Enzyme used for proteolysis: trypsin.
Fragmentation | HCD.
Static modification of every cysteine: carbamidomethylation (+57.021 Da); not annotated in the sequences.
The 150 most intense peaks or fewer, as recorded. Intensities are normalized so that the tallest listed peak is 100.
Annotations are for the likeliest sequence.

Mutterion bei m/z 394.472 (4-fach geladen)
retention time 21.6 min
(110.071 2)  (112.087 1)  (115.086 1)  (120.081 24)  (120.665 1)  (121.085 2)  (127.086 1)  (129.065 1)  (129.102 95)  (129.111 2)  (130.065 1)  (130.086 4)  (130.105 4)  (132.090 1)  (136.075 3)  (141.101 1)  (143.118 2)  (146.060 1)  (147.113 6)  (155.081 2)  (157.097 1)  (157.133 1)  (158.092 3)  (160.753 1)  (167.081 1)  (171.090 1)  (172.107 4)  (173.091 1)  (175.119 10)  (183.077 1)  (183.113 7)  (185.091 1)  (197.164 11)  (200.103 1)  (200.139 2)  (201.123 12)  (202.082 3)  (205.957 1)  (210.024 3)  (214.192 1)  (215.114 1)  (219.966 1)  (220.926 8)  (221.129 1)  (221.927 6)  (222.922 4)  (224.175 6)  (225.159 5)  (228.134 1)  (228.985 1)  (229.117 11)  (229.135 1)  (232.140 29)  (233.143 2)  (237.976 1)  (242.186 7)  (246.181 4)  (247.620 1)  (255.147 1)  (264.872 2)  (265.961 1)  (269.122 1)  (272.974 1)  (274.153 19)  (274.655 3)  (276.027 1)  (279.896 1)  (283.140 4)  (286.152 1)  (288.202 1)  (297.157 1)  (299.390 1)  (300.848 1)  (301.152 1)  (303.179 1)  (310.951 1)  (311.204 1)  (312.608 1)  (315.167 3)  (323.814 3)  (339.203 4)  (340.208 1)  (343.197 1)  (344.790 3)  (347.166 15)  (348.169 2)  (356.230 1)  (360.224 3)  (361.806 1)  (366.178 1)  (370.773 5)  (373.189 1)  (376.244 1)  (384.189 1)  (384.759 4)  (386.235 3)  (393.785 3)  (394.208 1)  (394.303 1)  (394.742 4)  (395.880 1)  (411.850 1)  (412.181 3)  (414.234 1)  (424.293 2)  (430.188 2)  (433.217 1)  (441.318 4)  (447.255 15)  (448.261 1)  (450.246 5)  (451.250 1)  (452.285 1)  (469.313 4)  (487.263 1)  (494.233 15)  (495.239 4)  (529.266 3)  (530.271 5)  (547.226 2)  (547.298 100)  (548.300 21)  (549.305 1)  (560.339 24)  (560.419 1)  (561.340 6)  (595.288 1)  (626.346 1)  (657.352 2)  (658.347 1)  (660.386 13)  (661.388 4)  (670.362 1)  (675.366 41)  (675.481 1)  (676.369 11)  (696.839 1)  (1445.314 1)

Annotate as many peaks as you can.
y1 +R 175.119 | y2 +G 232.140 | y3 +D 347.166 | y4 +F 494.233 | y4²⁺ 247.620 | y5 +T 595.288 | b2 +KL 242.186 | b3 +N 356.230 | b4 +I 469.313 | b7²⁺ +KPG 376.244 | y1-NH3 158.092 | y2-NH3 215.114 | y12-H2O²⁺ 658.347 | b2-H2O 224.175 | b2-NH3 225.159 | b3-NH3 339.203 | b4-NH3 452.285 | a2 214.192 | a4 441.318 | int(PGQ) 283.140 | int(PGQT) 384.189 | immonium R-NH3 112.087 | immonium F 120.081 | immonium F+i 121.085 | y2+i 233.143 | b3-NH3+i 340.208 | y3+i 348.169 | y4+i 495.239

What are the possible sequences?
KLNIKPGQTTFDGR
Estimated confidence: 99%
Probably co-isolated: IDISNVK (2+), giving y1 147.113 | b2 229.117 | y2 246.181 | y3 360.224 | y4 447.255 | y5 560.339 | y6 675.366